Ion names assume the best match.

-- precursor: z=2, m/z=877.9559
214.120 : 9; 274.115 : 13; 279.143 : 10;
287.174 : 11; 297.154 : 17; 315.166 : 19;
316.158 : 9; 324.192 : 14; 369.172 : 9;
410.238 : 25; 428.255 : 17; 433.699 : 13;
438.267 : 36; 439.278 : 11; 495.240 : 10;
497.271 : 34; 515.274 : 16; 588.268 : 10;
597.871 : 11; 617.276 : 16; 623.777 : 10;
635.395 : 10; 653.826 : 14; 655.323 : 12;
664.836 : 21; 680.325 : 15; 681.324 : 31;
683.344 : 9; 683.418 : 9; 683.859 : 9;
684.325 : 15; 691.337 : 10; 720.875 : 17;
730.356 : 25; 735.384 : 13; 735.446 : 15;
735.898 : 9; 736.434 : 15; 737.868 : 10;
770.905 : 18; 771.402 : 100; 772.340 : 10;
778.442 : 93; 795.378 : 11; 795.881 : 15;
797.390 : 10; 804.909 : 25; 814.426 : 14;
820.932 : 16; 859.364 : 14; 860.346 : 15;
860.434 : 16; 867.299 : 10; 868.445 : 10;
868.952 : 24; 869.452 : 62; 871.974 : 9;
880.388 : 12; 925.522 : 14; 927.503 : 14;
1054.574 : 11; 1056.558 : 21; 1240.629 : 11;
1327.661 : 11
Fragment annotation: 438.267 y(3)+ +YKK, 778.442 y(6)+ +PKD, 925.522 y(7)+ +F, 1054.574 y(8)+ +E, 1240.629 y(9)+ +W, 1327.661 y(10)+ +S, 720.875 y(11)++ +L, 771.402 y(12)++ +T, 820.932 y(13)++ +V, 214.120 b(2)+ +NV, 315.166 b(3)+ +T, 428.255 b(4)+ +L, 515.274 b(5)+ +S, 804.909 b(13)++, 655.323 y(10)-H2O++, 297.154 b(3)-H2O+, 410.238 b(4)-H2O+, 497.271 b(5)-H2O+, 683.344 b(6)-H2O+, 684.325 b(6)-NH3+, 287.174 a(3)+, 868.952 precursor-H2O++, 869.452 precursor-NH3++
What it could be:
- NVTLSWEFPKDYKK - 99%
Modifications: none; Cleavages seen: 10 of 13; Measured neutral mass: 1753.897 Da

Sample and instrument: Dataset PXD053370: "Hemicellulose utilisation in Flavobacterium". The sample was obtained from Flavobacterium sp. F52. The protein sample was treated with trypsin for digestion. The instrument was Orbitrap Fusion.